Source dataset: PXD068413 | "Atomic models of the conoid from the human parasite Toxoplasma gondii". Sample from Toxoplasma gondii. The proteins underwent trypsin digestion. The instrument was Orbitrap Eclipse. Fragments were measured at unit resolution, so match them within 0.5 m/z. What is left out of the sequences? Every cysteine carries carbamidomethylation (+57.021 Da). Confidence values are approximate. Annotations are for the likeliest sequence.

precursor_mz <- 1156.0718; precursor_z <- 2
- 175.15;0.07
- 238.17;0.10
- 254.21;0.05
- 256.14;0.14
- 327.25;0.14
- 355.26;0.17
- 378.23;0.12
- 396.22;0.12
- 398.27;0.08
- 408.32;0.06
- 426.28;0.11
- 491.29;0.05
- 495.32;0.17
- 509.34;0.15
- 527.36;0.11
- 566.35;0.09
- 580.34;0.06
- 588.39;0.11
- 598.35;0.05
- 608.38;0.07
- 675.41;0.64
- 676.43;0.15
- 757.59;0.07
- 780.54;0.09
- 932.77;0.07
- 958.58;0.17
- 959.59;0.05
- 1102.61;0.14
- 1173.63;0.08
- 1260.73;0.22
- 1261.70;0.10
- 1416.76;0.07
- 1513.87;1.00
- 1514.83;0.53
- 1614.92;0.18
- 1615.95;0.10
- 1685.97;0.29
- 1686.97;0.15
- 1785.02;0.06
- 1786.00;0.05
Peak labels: {"175.15": "y1+", "491.29": "y4+", "588.39": "y5+", "675.41": "y6+", "958.58": "y9+", "1102.61": "y11+", "1173.63": "y12+", "1260.73": "y13+", "1416.76": "y15+", "1513.87": "y16+", "757.59": "y16++", "1614.92": "y17+", "1685.97": "y18+", "1785.02": "y19+", "527.36": "b6+", "254.21": "b3-H2O+", "509.34": "b6-H2O+", "608.38": "b7-H2O+", "780.54": "b9-H2O+", "598.35": "a7+", "676.43": "y6+ isotope", "959.59": "y9+ isotope", "1261.70": "y13+ isotope", "1514.83": "y16+ isotope", "1615.95": "y17+ isotope", "1686.97": "y18+ isotope", "1786.00": "y19+ isotope"}
Likeliest peptide: LSAPSAVATPGVSAGSPADSPCGVR
Confidence: 0.99
Modified residues: only the fixed ones; Theoretical neutral mass: 2310.1274 Da; Mass error: +0.7 ppm; Share of listed intensity explained: 77%; Backbone bonds with an ion: 13 of 24; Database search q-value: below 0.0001; Protein: Uncharacterized protein (TGME49_277710, S8ESZ0); Protein positions: 311-335; Protein's organism: Toxoplasma gondii; Neutral mass: 2310.129 Da